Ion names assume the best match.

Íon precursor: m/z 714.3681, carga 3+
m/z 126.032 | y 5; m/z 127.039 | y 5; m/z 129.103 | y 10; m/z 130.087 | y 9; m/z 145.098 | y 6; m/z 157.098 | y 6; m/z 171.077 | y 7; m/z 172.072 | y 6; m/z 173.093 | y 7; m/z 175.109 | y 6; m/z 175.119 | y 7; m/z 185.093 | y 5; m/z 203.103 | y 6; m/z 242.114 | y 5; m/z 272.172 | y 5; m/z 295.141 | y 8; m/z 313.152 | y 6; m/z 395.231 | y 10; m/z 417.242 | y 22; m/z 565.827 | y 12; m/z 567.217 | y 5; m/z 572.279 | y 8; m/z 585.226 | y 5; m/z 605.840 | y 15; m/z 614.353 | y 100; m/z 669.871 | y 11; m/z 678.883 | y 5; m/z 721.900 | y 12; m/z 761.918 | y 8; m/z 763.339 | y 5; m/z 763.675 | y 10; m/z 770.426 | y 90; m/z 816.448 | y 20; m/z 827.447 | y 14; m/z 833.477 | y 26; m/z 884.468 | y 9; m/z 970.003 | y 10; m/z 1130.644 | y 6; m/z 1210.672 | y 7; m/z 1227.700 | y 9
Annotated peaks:
172.07,int GN
175.11,a2
175.12,y1
185.09,b2-H2O
203.10,b2
242.11,b3-H2O
272.17,y2
295.14,int PSQ-H2O
313.15,int PSQ
395.23,int PPTV
417.24,y7++
565.83,y10++
585.23,b6-NH3
605.84,y11-NH3++
614.35,y11++
669.87,y12-NH3++
721.90,y13++
761.92,y14-NH3++
770.43,y14++
816.45,y7-NH3
827.45,y15++
833.48,y7
884.47,y16++
970.00,y18++
1130.64,y10
1210.67,y11-NH3
1227.70,y11
Rank 1: TTGNNNPSQPPTVPPPRNPR
How sure: confident, 99%
Modified residues: none; Elemental formula: C90H145N31O30; Error: +2.4 ppm; Backbone bonds with an ion: 10 of 19; Protein: Cytochrome b-245 light chain (A0A913XPU5); Residues: 143-162; Protein's organism: Exaiptasia diaphana; Measured neutral mass: 2140.082 Da; Order not shown by the fragments: G3-N4, S8-Q9, P11-V13, P14-N18

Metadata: Organism: Exaiptasia diaphana. Urea lysis, FASP trypsin/Lys-C digestion, high pH reversed-phase fractionation, TiO2 phosphopeptide enrichment, nanoLC on C18 with Q Exactive HF (DDA) or Orbitrap Fusion Lumos (DIA). The sample: material: whole anemones; extract: TiO2 phosphopeptide enrichment after high pH fractionation. Proteins were cut into peptides with trypsin. Ions fragmented via HCD.